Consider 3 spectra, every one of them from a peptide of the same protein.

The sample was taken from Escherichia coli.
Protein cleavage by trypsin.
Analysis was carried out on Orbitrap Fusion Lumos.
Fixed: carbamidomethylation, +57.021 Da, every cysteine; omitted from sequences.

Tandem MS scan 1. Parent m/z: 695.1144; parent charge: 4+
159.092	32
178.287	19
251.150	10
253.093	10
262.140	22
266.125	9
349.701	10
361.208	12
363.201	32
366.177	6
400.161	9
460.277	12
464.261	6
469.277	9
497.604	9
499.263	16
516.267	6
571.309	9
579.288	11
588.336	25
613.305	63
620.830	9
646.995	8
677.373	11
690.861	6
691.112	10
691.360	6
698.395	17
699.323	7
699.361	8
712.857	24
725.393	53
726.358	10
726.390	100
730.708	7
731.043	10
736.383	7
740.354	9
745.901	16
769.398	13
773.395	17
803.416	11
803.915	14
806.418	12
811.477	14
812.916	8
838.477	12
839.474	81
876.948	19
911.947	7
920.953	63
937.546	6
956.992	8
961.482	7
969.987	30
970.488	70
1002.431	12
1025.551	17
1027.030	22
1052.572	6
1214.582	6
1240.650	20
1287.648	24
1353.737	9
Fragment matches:
y(2) +DK	262.14
y(3) +V	361.21
y(4) +V	460.28
y(5) +Q	588.34
y(6) +H	725.39
y(6)^2	363.20
y(7) +I	838.48
y(8) +V	937.55
y(8)^2	469.28
y(9) +D	1052.57
y(11) +ST	1240.65
y(11)^2	620.83
y(12) +L	1353.74
y(12)^2	677.37
y(13)^2 +H	745.90
y(13)^3	497.60
y(14)^2 +D	803.42
y(15)^2 +F	876.95
y(16)^2 +W	969.99
y(16)^3	647.00
b(4)	499.26
b(5) +N	613.31
b(6) +I	726.39
b(7) +I	839.47
b(8) +W	1025.55
b(10) +FD	1287.65
b(11)^2 +H	712.86
b(12)^2 +L	769.40
b(13)^2 +S	812.92
b(15)^2 +TD	920.95
b(16)^2 +V	970.49
b(17)^2 +I	1027.03
b(18)^3 +H	730.71
b(19)^3 +Q	773.40
b(20)^3 +V	806.42
y(5)-NH3	571.31
b(13)-H2O^2	803.92
b(15)-H2O^2	911.95
b(16)-H2O^2	961.48
a(6)	698.40
a(7)	811.48
parent-NH3^4	690.86
int. HL	251.15
int. DH	253.09
int. HQ	266.13
int. DHL	366.18
int. FDH	400.16
int. HQVV	464.26
immonium W	159.09
parent-NH3^4 isotope	691.11
parent-NH3^4 2nd isotope	691.36
b(18)^3 isotope	731.04
Best candidate: NRLDNIIWFDHLSTDVIHQVVDK
Confidence: very high, 99%

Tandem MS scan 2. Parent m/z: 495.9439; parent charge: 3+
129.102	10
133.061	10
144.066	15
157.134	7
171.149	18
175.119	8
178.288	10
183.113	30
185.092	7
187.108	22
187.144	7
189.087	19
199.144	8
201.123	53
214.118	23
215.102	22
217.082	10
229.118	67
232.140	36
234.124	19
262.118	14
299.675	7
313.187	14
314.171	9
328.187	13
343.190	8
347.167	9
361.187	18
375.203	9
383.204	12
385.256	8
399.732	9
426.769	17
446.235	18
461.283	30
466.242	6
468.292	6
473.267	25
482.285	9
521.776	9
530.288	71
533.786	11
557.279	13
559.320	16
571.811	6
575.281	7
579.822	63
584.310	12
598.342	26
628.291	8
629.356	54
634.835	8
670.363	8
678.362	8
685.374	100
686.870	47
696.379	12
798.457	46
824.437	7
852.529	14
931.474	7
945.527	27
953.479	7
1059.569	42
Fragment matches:
y(4)	461.28
y(5) +H	598.34
y(5)^2	299.68
y(6) +S	685.37
y(6)^2	343.19
y(7) +I	798.46
y(7)^2	399.73
y(8) +F	945.53
y(8)^2	473.27
y(9) +N	1059.57
y(9)^2	530.29
y(10)^2 +V	579.82
y(11)^2 +V	629.36
y(12)^2 +D	686.87
b(2) +LD	229.12
b(3) +V	328.19
b(12)^2	670.36
y(1)-H2O	129.10
y(9)-NH3^2	521.78
y(12)-NH3^2	678.36
a(2)	201.12
int. VV-CO	171.15
int. DV-CO	187.11
int. VV	199.14
int. VN	214.12
int. DV	215.10
int. NF-CO	234.12
int. NF	262.12
int. VVN	313.19
int. DVV	314.17
int. VNF	361.19
int. NFI	375.20
Best candidate: LDVVNFISHGTRK
Confidence: very high, 99%

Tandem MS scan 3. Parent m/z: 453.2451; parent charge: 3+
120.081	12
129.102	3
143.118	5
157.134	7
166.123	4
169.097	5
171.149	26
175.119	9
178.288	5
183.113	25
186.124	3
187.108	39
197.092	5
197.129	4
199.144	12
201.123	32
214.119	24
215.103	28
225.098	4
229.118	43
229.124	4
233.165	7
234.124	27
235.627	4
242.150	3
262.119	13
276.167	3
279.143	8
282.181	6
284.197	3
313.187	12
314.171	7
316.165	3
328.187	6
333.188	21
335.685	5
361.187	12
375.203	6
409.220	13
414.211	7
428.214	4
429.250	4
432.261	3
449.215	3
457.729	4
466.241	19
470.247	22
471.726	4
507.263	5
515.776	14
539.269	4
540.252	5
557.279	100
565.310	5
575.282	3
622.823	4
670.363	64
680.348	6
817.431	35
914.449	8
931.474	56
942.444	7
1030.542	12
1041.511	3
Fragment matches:
y(1) +R	175.12
y(2) +T	276.17
y(3) +G	333.19
y(4) +H	470.25
y(4)^2	235.63
y(5) +S	557.28
y(5)^2	279.14
y(6) +I	670.36
y(6)^2	335.69
y(7) +F	817.43
y(7)^2	409.22
y(8) +N	931.47
y(8)^2	466.24
y(9) +V	1030.54
y(9)^2	515.78
y(10)^2 +V	565.31
y(11)^2 +D	622.82
b(2) +LD	229.12
b(3) +V	328.19
y(3)-NH3	316.17
y(5)-H2O	539.27
y(5)-NH3	540.25
y(8)-NH3	914.45
y(8)-NH3^2	457.73
y(9)-NH3^2	507.26
a(2)	201.12
int. VV-CO	171.15
int. VN-CO	186.12
int. DV-CO	187.11
int. VV	199.14
int. VN	214.12
int. DV	215.10
int. SH	225.10
int. NF-CO	234.12
int. NF	262.12
int. VVN	313.19
int. DVV	314.17
int. VNF	361.19
int. NFI	375.20
int. DVVN	428.21
immonium F	120.08
Best candidate: LDVVNFISHGTR
Confidence: very high, 99%

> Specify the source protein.
ATP-dependent Clp protease ATP-binding subunit ClpA (clpA, P0ABI1).

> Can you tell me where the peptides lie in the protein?
LDVVNFISHGTR (132-143), LDVVNFISHGTRK (132-144), NRLDNIIWFDHLSTDVIHQVVDK (642-664).

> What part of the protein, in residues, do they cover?
They account for 36 of the protein's 758 residues (5%).